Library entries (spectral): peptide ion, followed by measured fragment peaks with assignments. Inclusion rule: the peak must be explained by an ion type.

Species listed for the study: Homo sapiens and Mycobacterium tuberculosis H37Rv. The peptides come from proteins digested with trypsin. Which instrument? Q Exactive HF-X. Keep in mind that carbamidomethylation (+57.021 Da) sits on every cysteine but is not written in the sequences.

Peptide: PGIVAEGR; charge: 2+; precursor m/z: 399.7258
102.0550 4 imm(E)
112.0870 2 imm(R-17)
127.0870 13 a2
143.1180 3 int. GI-28
155.0810 80 b2
157.1080 1 y1-18
158.0920 4 y1-17
159.0760 3 int. EG-28
171.1130 5 int. GI
173.0920 1 int. AE-28
175.1190 11 y1
185.1650 4 int. IV-28
187.0710 2 int. EG
201.0870 2 int. AE
213.1600 2 int. IV
215.1140 6 y2-17
232.1400 30 y2
240.1700 9 a3
268.1650 28 b3
270.1800 2 int. GIV
300.1560 1 int. VAE
339.2380 6 a4
341.2180 6 int. GIVA
344.1560 3 y3-17
361.1820 7 y3
367.2340 3 b4
415.1930 4 y4-17
432.2190 46 y4
514.2610 3 y5-17
531.2880 75 y5
644.3740 27 y6
701.3930 100 y7
ID confidence: very strong, 99%